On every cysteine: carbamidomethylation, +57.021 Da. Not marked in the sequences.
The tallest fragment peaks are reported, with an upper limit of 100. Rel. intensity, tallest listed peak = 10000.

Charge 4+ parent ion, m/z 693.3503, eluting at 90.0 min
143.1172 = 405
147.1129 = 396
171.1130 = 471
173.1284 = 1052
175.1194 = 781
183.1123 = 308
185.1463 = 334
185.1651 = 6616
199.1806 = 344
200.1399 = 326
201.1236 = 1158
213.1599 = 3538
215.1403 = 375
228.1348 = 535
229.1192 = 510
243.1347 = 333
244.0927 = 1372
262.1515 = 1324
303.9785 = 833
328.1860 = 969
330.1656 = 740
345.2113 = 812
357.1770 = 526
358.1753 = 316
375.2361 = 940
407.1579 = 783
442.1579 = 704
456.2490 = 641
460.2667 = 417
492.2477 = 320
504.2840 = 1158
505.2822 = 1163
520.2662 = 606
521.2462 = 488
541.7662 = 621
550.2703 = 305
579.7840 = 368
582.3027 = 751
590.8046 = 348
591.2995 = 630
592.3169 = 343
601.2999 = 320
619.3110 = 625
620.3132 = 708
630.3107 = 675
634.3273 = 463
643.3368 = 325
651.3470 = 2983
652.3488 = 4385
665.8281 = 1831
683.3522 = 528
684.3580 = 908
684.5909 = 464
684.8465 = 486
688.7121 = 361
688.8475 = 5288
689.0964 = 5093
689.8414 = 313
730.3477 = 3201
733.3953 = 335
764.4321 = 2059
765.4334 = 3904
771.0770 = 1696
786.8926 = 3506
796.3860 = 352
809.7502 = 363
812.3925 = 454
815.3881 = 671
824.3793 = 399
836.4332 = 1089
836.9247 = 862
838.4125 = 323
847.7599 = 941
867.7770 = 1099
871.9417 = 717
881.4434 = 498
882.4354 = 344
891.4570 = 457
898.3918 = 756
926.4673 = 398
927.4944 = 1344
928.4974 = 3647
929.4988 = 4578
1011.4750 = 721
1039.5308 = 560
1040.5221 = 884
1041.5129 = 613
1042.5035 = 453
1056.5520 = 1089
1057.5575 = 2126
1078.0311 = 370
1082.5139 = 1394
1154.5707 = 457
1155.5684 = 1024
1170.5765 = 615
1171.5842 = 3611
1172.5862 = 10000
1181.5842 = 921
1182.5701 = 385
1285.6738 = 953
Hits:
1. QTDDLRGEIAVLEATVQNNQDERR: confident
PTMs: none; Monoisotopic mass: 2769.3642 Da; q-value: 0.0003; Source protein: Early endosome antigen 1 (EEA1, A0AAA9T7M1); Residues: 1325-1348; Protein's organism: Bos taurus; Precursor neutral mass: 2769.372 Da
Labelled peaks:
y1 +R: 175.1194
y3 +ER: 460.2667
y9(2+): 579.7840
y10(2+) +T: 630.3107
y11(2+) +A: 665.8281
y12(2+) +E: 730.3477
y13(2+) +L: 786.8926
y14(2+) +V: 836.4332
y15(2+) +A: 871.9417
y16(2+) +I: 928.4974
y20(3+): 771.0770
y22(3+) +DD: 847.7599
y23(3+) +T: 881.4434
b10(2+): 550.2703
y8-H2O(2+): 521.2462
b4-H2O: 442.1579
b8-NH3: 898.3918
b9-NH3: 1011.4750
b10-NH3: 1082.5139
b10-NH3(2+): 541.7662
b11-NH3: 1181.5842
b11-H2O(2+): 590.8046
b11-NH3(2+): 591.2995
parent-H2O(4+): 688.8475
parent-NH3(4+): 689.0964
Probably mixed in: VLDQYIFELSR [z=2] - b2 213.1599, y2 262.1515, b3 328.1860, y3 375.2361, b4 456.2490, b5 619.3110, y5 651.3470, y6 764.4321, y7 927.4944, y9 1170.5765

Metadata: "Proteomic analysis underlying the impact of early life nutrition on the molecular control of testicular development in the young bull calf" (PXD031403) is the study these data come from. The sample material stems from Bos taurus. Testis tissue homogenized, digested with PreOmics iST kit; label-free DDA on Q Exactive HF-X with M-Class UPLC, C18 column, 85 min gradient. The sample: material: testes parenchyma. Enzyme: trypsin. Tandem mass spectra were obtained by HCD.